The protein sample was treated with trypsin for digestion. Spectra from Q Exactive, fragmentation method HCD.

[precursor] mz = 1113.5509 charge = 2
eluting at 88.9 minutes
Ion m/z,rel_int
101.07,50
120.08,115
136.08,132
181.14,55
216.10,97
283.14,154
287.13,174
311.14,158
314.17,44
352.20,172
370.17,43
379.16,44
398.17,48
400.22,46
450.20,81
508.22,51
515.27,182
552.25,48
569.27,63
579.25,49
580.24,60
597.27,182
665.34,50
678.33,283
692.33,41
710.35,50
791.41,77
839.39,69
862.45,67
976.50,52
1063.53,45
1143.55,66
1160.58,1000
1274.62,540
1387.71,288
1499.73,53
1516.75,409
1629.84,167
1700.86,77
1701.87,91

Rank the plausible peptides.
#1 FYSQAIELNPSNAIYYGNR[+6.0201] (0.99)

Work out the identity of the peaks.
immonium Q = 101.07 | immonium F = 120.08 | immonium Y = 136.08 | y1 = 181.14 | SQ internal = 216.10 | a2 = 283.14 | SQA internal = 287.13 | b2 = 311.14 | AIE internal = 314.17 | y3 = 352.20 | a3 = 370.17 | YSQ internal = 379.16 | b3 = 398.17 | SQAI internal = 400.22 | YSQA internal = 450.20 | b4-H2O = 508.22 | y4 = 515.27 | a5 = 569.27 | b5-H2O = 579.25 | b5-NH3 = 580.24 | b5 = 597.27 | y5 = 678.33 | b6 = 710.35 | y6 = 791.41 | b7 = 839.39 | y7 = 862.45 | y8 = 976.50 | y9 = 1063.53 | y10-NH3 = 1143.55 | y10 = 1160.58 | y11 = 1274.62 | y12 = 1387.71 | y13-NH3 = 1499.73 | y13 = 1516.75 | y14 = 1629.84 | y15 = 1700.86 | y15 iso1 = 1701.87

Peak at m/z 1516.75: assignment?
The ion observed at m/z 1516.75 is y13. It represents the last 13 residues (ELNPSNAIYYGNR), charge 1+.